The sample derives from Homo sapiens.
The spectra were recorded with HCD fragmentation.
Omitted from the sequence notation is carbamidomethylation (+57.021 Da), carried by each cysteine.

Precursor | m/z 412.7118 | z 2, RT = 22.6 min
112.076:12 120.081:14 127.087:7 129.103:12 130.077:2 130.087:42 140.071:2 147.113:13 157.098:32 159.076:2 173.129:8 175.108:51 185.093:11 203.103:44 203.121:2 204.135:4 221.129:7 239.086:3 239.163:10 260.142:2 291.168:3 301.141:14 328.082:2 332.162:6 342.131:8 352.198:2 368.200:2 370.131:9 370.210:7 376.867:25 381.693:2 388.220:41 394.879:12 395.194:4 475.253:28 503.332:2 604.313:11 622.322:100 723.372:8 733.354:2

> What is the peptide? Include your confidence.
TTFSPSGK
Assignment confidence: almost certain

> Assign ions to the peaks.
ion	m/z
F immonium	120.081
y1-H2O	129.103
y1-NH3	130.087
y1	147.113
a2	175.108
b2-H2O	185.093
b2	203.103
y2	204.135
y3	291.168
b3-H2O	332.162
y4-H2O	370.210
y4	388.220
y5	475.253
y6-H2O	604.313
y6	622.322
y7	723.372

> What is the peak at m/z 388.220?
m/z 388.220 = y4; the last 4 residues (PSGK), charge 1+.